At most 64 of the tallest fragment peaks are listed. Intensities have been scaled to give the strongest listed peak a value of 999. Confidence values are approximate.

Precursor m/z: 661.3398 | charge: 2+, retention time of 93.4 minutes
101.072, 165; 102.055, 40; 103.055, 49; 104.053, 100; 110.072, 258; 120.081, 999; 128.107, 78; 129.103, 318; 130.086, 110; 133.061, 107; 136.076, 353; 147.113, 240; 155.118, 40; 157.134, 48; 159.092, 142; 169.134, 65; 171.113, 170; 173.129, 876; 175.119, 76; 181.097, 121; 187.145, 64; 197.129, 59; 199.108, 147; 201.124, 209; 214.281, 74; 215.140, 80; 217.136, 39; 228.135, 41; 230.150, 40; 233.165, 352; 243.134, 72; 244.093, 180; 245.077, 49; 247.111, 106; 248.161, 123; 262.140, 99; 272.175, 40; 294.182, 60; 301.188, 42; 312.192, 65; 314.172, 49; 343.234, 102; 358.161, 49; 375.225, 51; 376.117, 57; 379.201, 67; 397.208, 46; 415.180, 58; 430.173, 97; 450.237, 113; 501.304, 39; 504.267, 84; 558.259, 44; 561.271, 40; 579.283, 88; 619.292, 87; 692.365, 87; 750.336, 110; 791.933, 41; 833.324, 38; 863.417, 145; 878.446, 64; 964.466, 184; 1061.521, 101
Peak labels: 147.11 is y1 +K, 262.14 is y2 +D, 375.23 is y3 +L, 504.27 is y4 +E, 619.29 is y5 +D, 750.34 is y6 +M, 863.42 is y7 +L, 964.47 is y8 +T, 1061.52 is y9 +P, 129.10 is y1-H2O, 130.09 is y1-NH3, 233.17 is a2, 294.18 is internal IPT-H2O, 312.19 is internal IPT, 358.16 is internal DEL, 376.12 is internal MDE, 558.26 is internal PTLMD, 102.06 is E immonium, 104.05 is M immonium, 120.08 is F immonium
Proposed sequence: FIPTLMDELDK
Estimated probability: 0.99
Modified residues: none
Formula: C60H96N12O19S
Theoretical neutral mass: 1320.6635 Da
Error: +1.1 ppm
Backbone bonds with an ion: 9 of 10
Apparently also in the isolation window: TVDQWIEAMTK (2+, m/z 661.32): 201.12 is b2, 248.16 is y2, 379.20 is y3, 450.24 is y4, 579.28 is y5, 692.37 is y6, 878.45 is y7

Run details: The sample under study is from Staphylococcus aureus. Experimental condition: strain: SA191REV (sequence type 239); material: cells; medium: LB. Proteolysis was carried out with trypsin. Instrument = Q Exactive HF.